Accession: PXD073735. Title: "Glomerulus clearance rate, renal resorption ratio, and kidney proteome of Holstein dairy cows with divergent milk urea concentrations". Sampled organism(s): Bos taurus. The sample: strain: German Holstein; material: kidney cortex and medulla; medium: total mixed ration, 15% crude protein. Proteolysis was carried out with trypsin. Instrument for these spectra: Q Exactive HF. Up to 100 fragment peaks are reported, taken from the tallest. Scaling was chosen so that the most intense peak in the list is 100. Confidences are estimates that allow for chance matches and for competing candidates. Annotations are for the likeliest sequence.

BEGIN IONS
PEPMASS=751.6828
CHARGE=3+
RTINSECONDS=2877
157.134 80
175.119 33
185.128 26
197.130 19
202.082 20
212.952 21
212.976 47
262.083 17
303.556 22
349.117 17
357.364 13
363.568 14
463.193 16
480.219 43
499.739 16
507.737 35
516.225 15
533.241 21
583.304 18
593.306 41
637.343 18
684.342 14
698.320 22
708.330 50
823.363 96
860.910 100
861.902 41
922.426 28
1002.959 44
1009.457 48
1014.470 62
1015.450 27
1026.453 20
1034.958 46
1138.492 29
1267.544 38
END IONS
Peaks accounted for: 860.910 is y14^2+; 823.363 is y6; 157.134 is a2; 708.330 is y5; 1009.457 is y8; 1034.958 is y17^2+; 1002.959 is y17-CH4SO^2+; 480.219 is y3; 593.306 is y4; 1267.544 is y10; 175.119 is y1; 1138.492 is y9; 922.426 is y7; 185.128 is b2; 698.320 is y11^2+; 533.241 is b5; 202.082 is internal SN; 1026.453 is y17-NH3^2+; 197.130 is internal PV; 583.304 is internal PVEKE; 349.117 is internal SNM(ox); 262.083 is internal NM(ox); 463.193 is y3-NH3
Leading candidate: ALSNM(ox)PVEKEESVDDIW(diox)SR (prob. 85%)
Formula: C94H149N25O37S; Theoretical neutral mass: 2252.0267 Da; Cleavages seen: 12 of 18; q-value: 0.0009; Protein's organism: Bos taurus